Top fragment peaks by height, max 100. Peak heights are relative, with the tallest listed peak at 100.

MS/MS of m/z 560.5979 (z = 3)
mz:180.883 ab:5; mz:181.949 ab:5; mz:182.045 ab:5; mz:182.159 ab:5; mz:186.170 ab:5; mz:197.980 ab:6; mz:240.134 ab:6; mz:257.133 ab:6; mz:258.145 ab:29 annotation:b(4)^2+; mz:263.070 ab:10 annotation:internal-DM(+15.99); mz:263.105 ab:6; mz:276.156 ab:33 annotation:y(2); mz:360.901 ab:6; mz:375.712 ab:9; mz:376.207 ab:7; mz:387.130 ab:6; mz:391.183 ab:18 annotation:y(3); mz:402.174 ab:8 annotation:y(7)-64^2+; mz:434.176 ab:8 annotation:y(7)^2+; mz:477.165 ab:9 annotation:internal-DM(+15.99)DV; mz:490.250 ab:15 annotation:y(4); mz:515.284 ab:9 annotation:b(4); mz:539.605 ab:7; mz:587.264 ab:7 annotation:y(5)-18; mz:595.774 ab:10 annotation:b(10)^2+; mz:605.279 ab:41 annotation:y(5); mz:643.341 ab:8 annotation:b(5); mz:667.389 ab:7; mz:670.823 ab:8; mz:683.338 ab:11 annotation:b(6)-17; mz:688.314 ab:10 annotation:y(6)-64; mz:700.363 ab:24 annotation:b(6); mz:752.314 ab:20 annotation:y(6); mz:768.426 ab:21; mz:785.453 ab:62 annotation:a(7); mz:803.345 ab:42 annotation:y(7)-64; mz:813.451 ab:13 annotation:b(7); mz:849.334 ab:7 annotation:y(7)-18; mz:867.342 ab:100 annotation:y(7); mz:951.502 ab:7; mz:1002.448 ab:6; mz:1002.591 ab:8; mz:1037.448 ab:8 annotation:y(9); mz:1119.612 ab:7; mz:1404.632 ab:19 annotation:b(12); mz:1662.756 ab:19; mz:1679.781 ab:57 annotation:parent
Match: KKEEQGIDM(+15.99)DVDEK - confident
Modifications: oxidation on M9
Chemical formula: C68H114N18O29S
Calculated monoisotopic mass: 1678.7720 Da
Mass error: -0.1 ppm
Bond coverage: 9 of 13
From protein: UPF0642 protein YBL028C (YBL028C, P38202)
Location: 51-64
Neutral mass: 1678.772 Da
Residues whose order the peaks leave open: K1-E4, E13-K14

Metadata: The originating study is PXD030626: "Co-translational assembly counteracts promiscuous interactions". The biological material was derived from Saccharomyces cerevisiae. Experimental condition: material: affinity pull-down eluate. Enzyme: trypsin. Mass spectrometer used: Orbitrap Fusion Lumos. Fragment peaks have been charge-reduced to 1+ wherever their charge could be determined.